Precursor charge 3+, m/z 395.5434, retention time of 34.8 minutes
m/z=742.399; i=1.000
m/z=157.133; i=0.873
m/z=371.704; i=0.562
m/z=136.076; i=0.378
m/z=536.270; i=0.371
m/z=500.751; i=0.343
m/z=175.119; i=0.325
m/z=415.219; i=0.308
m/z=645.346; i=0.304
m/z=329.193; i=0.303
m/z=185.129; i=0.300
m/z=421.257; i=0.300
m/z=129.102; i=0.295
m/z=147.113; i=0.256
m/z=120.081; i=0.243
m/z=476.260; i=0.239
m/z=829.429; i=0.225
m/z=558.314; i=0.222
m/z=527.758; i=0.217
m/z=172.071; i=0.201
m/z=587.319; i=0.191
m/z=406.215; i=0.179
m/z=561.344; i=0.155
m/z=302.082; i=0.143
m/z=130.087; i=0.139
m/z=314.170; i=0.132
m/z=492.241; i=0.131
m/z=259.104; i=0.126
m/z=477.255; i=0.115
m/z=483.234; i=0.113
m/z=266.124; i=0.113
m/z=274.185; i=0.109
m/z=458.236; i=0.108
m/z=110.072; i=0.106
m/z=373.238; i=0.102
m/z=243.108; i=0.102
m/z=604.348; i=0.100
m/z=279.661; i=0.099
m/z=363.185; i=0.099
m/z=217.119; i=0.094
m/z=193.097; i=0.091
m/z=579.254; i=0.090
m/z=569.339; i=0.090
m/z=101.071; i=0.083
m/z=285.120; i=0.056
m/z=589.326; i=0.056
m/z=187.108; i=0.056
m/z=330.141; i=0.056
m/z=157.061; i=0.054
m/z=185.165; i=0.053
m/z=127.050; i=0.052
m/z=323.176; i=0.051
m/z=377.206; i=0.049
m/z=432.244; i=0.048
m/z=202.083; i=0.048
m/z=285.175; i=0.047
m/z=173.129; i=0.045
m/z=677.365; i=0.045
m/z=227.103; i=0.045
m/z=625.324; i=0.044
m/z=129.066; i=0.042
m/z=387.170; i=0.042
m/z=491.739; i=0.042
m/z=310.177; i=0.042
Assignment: IAGNSPSHFVR (99%)
Modified residues: none
Chemical formula: C52H81N17O15
Monoisotopic mass: 1183.6098 Da
Cleavages seen: 9 of 10
Protein: Cd(2+)-exporting ATPase (BSQ49_04245, A0A3Q8CK23)
Location: 212-222
Taxon: Liquorilactobacillus hordei
Neutral mass: 1183.608 Da
Annotated peaks: y1 +R at 175.119 | y2 +V at 274.185 | y3 +F at 421.257 | y4 +H at 558.314 | y4^2 at 279.661 | y5 +S at 645.346 | y5^2 at 323.176 | y6 +P at 742.399 | y6^2 at 371.704 | y7 +S at 829.429 | y7^2 at 415.219 | y9^2 +GN at 500.751 | y10^2 +A at 536.270 | b2 +IA at 185.129 | y5-H2O^2 at 314.170 | y7-H2O^2 at 406.215 | y9-NH3^2 at 492.241 | y10-NH3^2 at 527.758 | a2 at 157.133 | int. AG-CO at 101.071 | int. AG at 129.066 | int. GN at 172.071 | int. NS at 202.083 | int. AGN at 243.108 | int. GNS at 259.104 | int. AGNS at 330.141 | imm. H at 110.072 | imm. F at 120.081

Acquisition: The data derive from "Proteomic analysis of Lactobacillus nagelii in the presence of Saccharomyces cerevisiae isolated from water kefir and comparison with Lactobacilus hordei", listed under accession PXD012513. Conditions of this sample: organism: Liquorilactobacillus hordei; strain: TMW 1.1822; material: whole culture cells; treatment: none (single culture); time: 10 hour; medium: water kefir medium. Enzyme: trypsin. MS2 spectra: HCD, acquired on Q Exactive HF.